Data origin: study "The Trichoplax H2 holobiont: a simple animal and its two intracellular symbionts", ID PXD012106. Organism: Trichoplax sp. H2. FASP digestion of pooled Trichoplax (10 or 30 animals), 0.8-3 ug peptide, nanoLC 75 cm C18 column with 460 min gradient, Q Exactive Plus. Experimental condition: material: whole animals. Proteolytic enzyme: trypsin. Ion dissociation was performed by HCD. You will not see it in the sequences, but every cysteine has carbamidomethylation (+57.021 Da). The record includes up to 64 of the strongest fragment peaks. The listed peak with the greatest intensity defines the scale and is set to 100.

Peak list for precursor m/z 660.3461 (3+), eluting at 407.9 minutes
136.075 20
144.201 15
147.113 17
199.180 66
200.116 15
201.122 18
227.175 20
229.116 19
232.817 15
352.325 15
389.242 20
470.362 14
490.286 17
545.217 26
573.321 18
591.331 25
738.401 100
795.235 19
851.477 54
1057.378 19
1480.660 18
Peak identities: y1 (147.113); y3 (389.242); y4 (490.286); y5 (591.331); y6 (738.401); y7 (851.477); b5 (545.217); y5-H2O (573.321); int(IL-CO) (199.180); int(VE-CO) (201.122); int(IL) (227.175); int(VE) (229.116)
First choice: SDENVIVEEILFTTLEK
P(correct): 90%
Mods: none | Monoisotopic mass: 1978.0147 Da | Precursor error: +0.9 ppm | Share of listed intensity explained: 73% | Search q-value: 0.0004 | Order taken from the database: S1-V5, I6-I10, L15-E16